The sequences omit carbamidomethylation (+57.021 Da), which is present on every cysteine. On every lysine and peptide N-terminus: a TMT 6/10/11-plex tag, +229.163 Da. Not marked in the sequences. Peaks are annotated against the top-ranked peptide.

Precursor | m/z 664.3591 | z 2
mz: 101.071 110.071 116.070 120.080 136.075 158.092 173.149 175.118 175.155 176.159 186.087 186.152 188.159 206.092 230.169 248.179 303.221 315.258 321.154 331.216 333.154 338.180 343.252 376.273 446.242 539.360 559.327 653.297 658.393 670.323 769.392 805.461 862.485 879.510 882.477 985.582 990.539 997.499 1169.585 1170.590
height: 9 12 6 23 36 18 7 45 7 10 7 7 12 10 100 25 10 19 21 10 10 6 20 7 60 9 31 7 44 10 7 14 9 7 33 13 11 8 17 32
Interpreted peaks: 175.118 -> y1; 338.180 -> y2; 670.323 -> y5; 769.392 -> y6; 882.477 -> y7; 997.499 -> y8; 331.216 -> b1; 446.242 -> b2; 559.327 -> b3; 658.393 -> b4; 805.461 -> b5; 862.485 -> b6; 990.539 -> b7; 158.092 -> y1-NH3; 321.154 -> y2-NH3; 653.297 -> y5-NH3; 303.221 -> a1; 186.087 -> int GQ; 333.154 -> int FGQ; 101.071 -> imm. Q; 120.080 -> imm. F; 136.075 -> imm. Y; 230.169 -> whole tag
Leading candidate: TDLVFGQYR (near certain)
PTMs: only the fixed ones | Calculated mass: 1326.7135 Da | Precursor mass error: -7.4 ppm | Backbone bonds with an ion: 8 of 8 | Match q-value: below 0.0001 | Protein match: 2-oxoisovalerate dehydrogenase subunit alpha, mitochondrial (Bckdha, P50136) | Protein's organism: Mus musculus | Neutral mass: 1326.704 Da

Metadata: The sample originates from Mus musculus. The sample: material: CD4+ T cell blasts; extract: streptavidin affinity purification; mixed: p110δ-AviTag vs control pull-down, unstimulated vs TCR-stimulated. Protein cleavage by trypsin. Instrument: Q Exactive Plus, HCD.